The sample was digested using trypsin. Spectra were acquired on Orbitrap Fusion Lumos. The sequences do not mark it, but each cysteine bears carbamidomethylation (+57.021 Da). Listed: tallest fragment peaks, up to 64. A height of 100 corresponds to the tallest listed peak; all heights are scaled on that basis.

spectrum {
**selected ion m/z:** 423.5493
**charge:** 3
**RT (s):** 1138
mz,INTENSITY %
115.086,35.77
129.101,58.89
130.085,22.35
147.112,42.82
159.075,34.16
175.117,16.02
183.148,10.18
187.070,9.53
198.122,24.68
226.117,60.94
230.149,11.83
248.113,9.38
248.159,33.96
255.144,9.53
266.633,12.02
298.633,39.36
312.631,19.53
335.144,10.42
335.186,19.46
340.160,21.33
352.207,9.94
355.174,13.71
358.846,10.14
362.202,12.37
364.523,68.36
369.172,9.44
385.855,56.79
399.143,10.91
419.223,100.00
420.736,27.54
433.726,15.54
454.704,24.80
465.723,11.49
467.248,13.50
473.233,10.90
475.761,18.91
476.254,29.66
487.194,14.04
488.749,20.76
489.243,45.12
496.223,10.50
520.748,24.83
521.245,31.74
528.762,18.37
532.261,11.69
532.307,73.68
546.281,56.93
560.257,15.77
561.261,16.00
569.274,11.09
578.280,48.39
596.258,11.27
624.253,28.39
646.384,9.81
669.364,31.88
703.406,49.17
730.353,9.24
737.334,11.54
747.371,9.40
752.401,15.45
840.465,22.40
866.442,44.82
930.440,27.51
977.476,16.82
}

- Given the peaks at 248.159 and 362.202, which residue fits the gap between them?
  Gap of 114.043 observed, consistent with residue mass 114.043 for asparagine (N).

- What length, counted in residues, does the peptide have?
  11 residues.

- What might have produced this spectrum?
  IPQNM[+15.9949]HLGNTK
Assignment confidence: 0.99

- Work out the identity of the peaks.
  y1-H2O: 129.101
y1-NH3: 130.085
y1: 147.112
a2: 183.148
y2-H2O: 230.149
y2: 248.159
y6²⁺: 335.186
PQN internal: 340.160
y3: 362.202
b6²⁺: 369.172
y10³⁺: 385.855
NM[+15.9949]H internal: 399.143
y4: 419.223
y8-CH4SO²⁺: 433.726
y8²⁺: 465.723
PQNM[+15.9949] internal: 487.194
y9-H2O²⁺: 520.748
y9-NH3²⁺: 521.245
y5: 532.307
y10-CH4SO²⁺: 546.281
y10-H2O²⁺: 569.274
y10²⁺: 578.280
PQNM[+15.9949]H internal: 624.253
y6: 669.364
b6: 737.334
y7-CH4SO: 752.401
y8-CH4SO: 866.442
y8: 930.440